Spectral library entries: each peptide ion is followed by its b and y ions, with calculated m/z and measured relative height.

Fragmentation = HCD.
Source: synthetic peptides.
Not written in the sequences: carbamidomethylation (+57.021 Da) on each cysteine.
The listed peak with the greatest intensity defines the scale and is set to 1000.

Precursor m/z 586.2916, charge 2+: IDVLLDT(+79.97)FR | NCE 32
mz: 175.1190, int: 330 [y(1)+]
mz: 229.1183, int: 1000 [b(2)+]
mz: 322.1874, int: 340 [y(2)+]
mz: 328.1867, int: 710 [b(3)+]
mz: 618.2283, int: 250 [y(4)+]
mz: 731.3124, int: 660 [y(5)+]
mz: 844.3964, int: 500 [y(6)+]
mz: 943.4648, int: 370 [y(7)+]
mz: 1058.4918, int: 170 [y(8)+]

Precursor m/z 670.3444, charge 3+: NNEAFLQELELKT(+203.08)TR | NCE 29
mz: 175.1190, int: 50 [y(1)+]
mz: 229.0931, int: 1000 [b(2)+]
mz: 358.1357, int: 590 [b(3)+]
mz: 429.1729, int: 180 [b(4)+]
mz: 475.7613, int: 80 [y(6)++]
mz: 532.3033, int: 50 [y(7)++]
mz: 580.2937, int: 200 [y(3)+]
mz: 596.8246, int: 180 [y(8)++]
mz: 660.8539, int: 430 [y(9)++]
mz: 708.3887, int: 130 [y(4)+]
mz: 717.3959, int: 700 [y(10)++]
mz: 790.9302, int: 900 [y(11)++]
mz: 821.4727, int: 100 [y(5)+]
mz: 826.4487, int: 830 [y(12)++]
mz: 890.9700, int: 360 [y(13)++]
mz: 950.5153, int: 110 [y(6)+]
mz: 1063.5994, int: 120 [y(7)+]
mz: 1192.6420, int: 130 [y(8)+]

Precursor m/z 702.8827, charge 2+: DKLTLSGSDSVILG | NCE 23
mz: 189.1234, int: 1000 [y(2)+]
mz: 244.1292, int: 67 [b(2)+]
mz: 302.2074, int: 200 [y(3)+]
mz: 357.2133, int: 67 [b(3)+]
mz: 458.2609, int: 33 [b(4)+]
mz: 502.7484, int: 67 [b(10)++]
mz: 552.2826, int: 333 [b(11)++]
mz: 571.3450, int: 133 [b(5)+]
mz: 608.8246, int: 533 [b(12)++]
mz: 658.3770, int: 67 [b(6)+]
mz: 665.3666, int: 367 [b(13)++]
mz: 834.4203, int: 67 [y(9)+]
mz: 1004.4895, int: 67 [b(10)+]
mz: 1103.5579, int: 800 [b(11)+]
mz: 1216.6420, int: 1000 [b(12)+]

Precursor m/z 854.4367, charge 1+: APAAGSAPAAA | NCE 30
mz: 169.0972, int: 407 [b(2)+]
mz: 240.1343, int: 604 [b(3)+]
mz: 311.1714, int: 372 [b(4)+]
mz: 329.1819, int: 1000 [y(4)+]
mz: 368.1928, int: 140 [b(5)+]
mz: 400.2191, int: 198 [y(5)+]
mz: 455.2249, int: 500 [b(6)+]
mz: 526.2620, int: 918 [b(7)+]
mz: 694.3519, int: 174 [b(9)+]

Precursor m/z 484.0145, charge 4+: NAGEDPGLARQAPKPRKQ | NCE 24
mz: 147.0764, int: 10 [y(1)+]
mz: 186.0873, int: 150 [b(2)+]
mz: 482.9599, int: 760 [y(13)+++]
mz: 487.1783, int: 10 [b(5)+]
mz: 521.3022, int: 130 [y(14)+++]
mz: 528.3253, int: 20 [y(4)+]
mz: 564.3164, int: 90 [y(15)+++]
mz: 583.3236, int: 1000 [y(16)+++]
mz: 607.0026, int: 180 [y(17)+++]
mz: 723.9362, int: 40 [y(13)++]
mz: 781.4497, int: 10 [y(14)++]

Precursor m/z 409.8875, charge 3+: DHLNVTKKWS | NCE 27
mz: 106.0499, int: 304 [y(1)+]
mz: 253.0931, int: 913 [b(2)+]
mz: 292.1292, int: 87 [y(2)+]
mz: 325.1870, int: 174 [y(5)++]
mz: 340.6718, int: 43 [b(6)++]
mz: 366.1772, int: 261 [b(3)+]
mz: 374.7213, int: 87 [y(6)++]
mz: 420.2242, int: 261 [y(3)+]
mz: 431.7427, int: 217 [y(7)++]
mz: 468.7667, int: 261 [b(8)++]
mz: 480.2201, int: 870 [b(4)+]
mz: 488.2847, int: 1000 [y(8)++]
mz: 548.3191, int: 522 [y(4)+]
mz: 556.8142, int: 87 [y(9)++]
mz: 561.8063, int: 304 [b(9)++]
mz: 579.2885, int: 435 [b(5)+]
mz: 649.3668, int: 391 [y(5)+]

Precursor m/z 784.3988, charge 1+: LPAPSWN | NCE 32
mz: 211.1441, int: 140 [b(2)+]
mz: 282.1812, int: 70 [b(3)+]
mz: 319.1401, int: 300 [y(2)+]
mz: 379.2340, int: 50 [b(4)+]
mz: 406.1721, int: 80 [y(3)+]
mz: 466.2660, int: 60 [b(5)+]
mz: 503.2249, int: 1000 [y(4)+]
mz: 574.2620, int: 110 [y(5)+]
mz: 652.3453, int: 80 [b(6)+]
mz: 671.3148, int: 240 [y(6)+]

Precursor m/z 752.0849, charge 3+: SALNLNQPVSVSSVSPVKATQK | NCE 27
mz: 147.1128, int: 40 [y(1)+]
mz: 159.0764, int: 140 [b(2)+]
mz: 272.1605, int: 140 [b(3)+]
mz: 275.1714, int: 20 [y(2)+]
mz: 376.2191, int: 20 [y(3)+]
mz: 386.2034, int: 170 [b(4)+]
mz: 429.7558, int: 20 [y(8)++]
mz: 447.2562, int: 40 [y(4)+]
mz: 479.2900, int: 10 [y(9)++]
mz: 499.2875, int: 140 [b(5)+]
mz: 522.8060, int: 10 [y(10)++]
mz: 566.3220, int: 50 [y(11)++]
mz: 575.3511, int: 10 [y(5)+]
mz: 613.3304, int: 40 [b(6)+]
mz: 659.3723, int: 80 [y(13)++]
mz: 708.9065, int: 30 [y(14)++]
mz: 741.3890, int: 90 [b(7)+]
mz: 757.4329, int: 1000 [y(15)++]
mz: 771.4723, int: 100 [y(7)+]
mz: 821.4622, int: 230 [y(16)++]
mz: 858.5043, int: 140 [y(8)+]
mz: 878.4836, int: 830 [y(17)++]
mz: 935.0256, int: 350 [y(18)++]
mz: 940.0178, int: 30 [b(19)++]
mz: 957.5728, int: 40 [y(9)+]
mz: 992.0471, int: 400 [y(19)++]
mz: 1044.6047, int: 40 [y(10)+]
mz: 1048.5891, int: 80 [y(20)++]
mz: 1054.5709, int: 30 [b(21)++]
mz: 1131.6368, int: 130 [y(11)+]
mz: 1230.7052, int: 30 [y(12)+]
mz: 1317.7373, int: 60 [y(13)+]
mz: 1513.8584, int: 50 [y(15)+]

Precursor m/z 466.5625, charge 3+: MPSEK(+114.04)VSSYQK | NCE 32
mz: 147.1128, int: 160 [y(1)+]
mz: 229.1005, int: 70 [b(2)+]
mz: 275.1714, int: 150 [y(2)+]
mz: 306.6530, int: 30 [y(5)++]
mz: 316.1326, int: 30 [b(3)+]
mz: 344.1602, int: 20 [b(5)++]
mz: 438.2347, int: 170 [y(3)+]
mz: 445.1751, int: 50 [b(4)+]
mz: 477.2562, int: 40 [y(7)++]
mz: 525.2667, int: 300 [y(4)+]
mz: 585.2935, int: 30 [y(9)++]
mz: 612.2988, int: 1000 [y(5)+]
mz: 633.8199, int: 340 [y(10)++]
mz: 687.3130, int: 80 [b(5)+]
mz: 711.3672, int: 300 [y(6)+]
mz: 786.3815, int: 20 [b(6)+]
mz: 953.5051, int: 70 [y(7)+]
mz: 1082.5476, int: 40 [y(8)+]
mz: 1169.5797, int: 70 [y(9)+]

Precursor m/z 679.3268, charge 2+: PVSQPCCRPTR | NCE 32
mz: 175.1190, int: 679 [y(1)+]
mz: 197.1284, int: 868 [b(2)+]
mz: 284.1605, int: 472 [b(3)+]
mz: 373.2194, int: 773 [y(3)+]
mz: 412.2191, int: 490 [b(4)+]
mz: 473.7209, int: 340 [y(7)++]
mz: 537.7502, int: 226 [y(8)++]
mz: 581.2662, int: 1000 [y(9)++]
mz: 630.8004, int: 340 [y(10)++]
mz: 946.4346, int: 547 [y(7)+]
mz: 985.4342, int: 321 [b(8)+]
mz: 1161.5251, int: 283 [y(9)+]
mz: 1183.5347, int: 283 [b(10)+]

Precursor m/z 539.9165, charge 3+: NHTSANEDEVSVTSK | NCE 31
mz: 147.1128, int: 110 [y(1)+]
mz: 234.1448, int: 220 [y(2)+]
mz: 252.1091, int: 200 [b(2)+]
mz: 310.6843, int: 20 [y(6)++]
mz: 313.1381, int: 30 [b(6)++]
mz: 335.1925, int: 470 [y(3)+]
mz: 353.1568, int: 80 [b(3)+]
mz: 377.6594, int: 50 [b(7)++]
mz: 434.2609, int: 190 [y(4)+]
mz: 435.1729, int: 30 [b(8)++]
mz: 440.1888, int: 80 [b(4)+]
mz: 499.6941, int: 30 [b(9)++]
mz: 511.2259, int: 200 [b(5)+]
mz: 521.2930, int: 1000 [y(5)+]
mz: 620.3614, int: 540 [y(6)+]
mz: 625.2689, int: 250 [b(6)+]
mz: 749.4039, int: 260 [y(7)+]
mz: 754.3115, int: 90 [b(7)+]
mz: 864.4309, int: 240 [y(8)+]
mz: 869.3384, int: 130 [b(8)+]
mz: 993.4735, int: 40 [y(9)+]
mz: 998.3810, int: 160 [b(9)+]

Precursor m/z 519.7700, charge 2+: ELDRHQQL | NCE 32
mz: 132.1019, int: 140 [y(1)+]
mz: 243.1339, int: 450 [b(2)+]
mz: 260.1605, int: 130 [y(2)+]
mz: 326.1641, int: 90 [b(5)++]
mz: 390.1934, int: 790 [b(6)++]
mz: 398.7067, int: 330 [y(6)++]
mz: 454.2227, int: 1000 [b(7)++]
mz: 455.2487, int: 100 [y(7)++]
mz: 514.2620, int: 380 [b(4)+]
mz: 651.3209, int: 660 [b(5)+]
mz: 681.3791, int: 80 [y(5)+]
mz: 779.3795, int: 820 [b(6)+]
mz: 796.4060, int: 480 [y(6)+]
mz: 909.4901, int: 90 [y(7)+]

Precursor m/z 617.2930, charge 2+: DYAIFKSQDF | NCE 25
mz: 166.0863, int: 270 [y(1)+]
mz: 279.0975, int: 620 [b(2)+]
mz: 281.1132, int: 130 [y(2)+]
mz: 350.1347, int: 1000 [b(3)+]
mz: 409.1718, int: 10 [y(3)+]
mz: 442.7292, int: 20 [y(7)++]
mz: 463.2187, int: 180 [b(4)+]
mz: 478.2478, int: 30 [y(8)++]
mz: 496.2038, int: 40 [y(4)+]
mz: 534.7535, int: 20 [b(9)++]
mz: 610.2871, int: 30 [b(5)+]
mz: 624.2988, int: 190 [y(5)+]
mz: 771.3672, int: 900 [y(6)+]
mz: 825.4141, int: 10 [b(7)+]
mz: 884.4512, int: 450 [y(7)+]
mz: 953.4727, int: 80 [b(8)+]
mz: 955.4883, int: 500 [y(8)+]
mz: 1068.4996, int: 100 [b(9)+]

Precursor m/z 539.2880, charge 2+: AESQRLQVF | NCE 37
mz: 166.0863, int: 500 [y(1)+]
mz: 201.0870, int: 490 [b(2)+]
mz: 265.1547, int: 170 [y(2)+]
mz: 288.1190, int: 20 [b(3)+]
mz: 343.1850, int: 30 [b(6)++]
mz: 393.2133, int: 20 [y(3)+]
mz: 407.2143, int: 20 [b(7)++]
mz: 572.2787, int: 270 [b(5)+]
mz: 662.3984, int: 100 [y(5)+]
mz: 685.3628, int: 220 [b(6)+]
mz: 790.4570, int: 120 [y(6)+]
mz: 813.4213, int: 830 [b(7)+]
mz: 877.4890, int: 1000 [y(7)+]
mz: 912.4897, int: 100 [b(8)+]
mz: 1006.5316, int: 50 [y(8)+]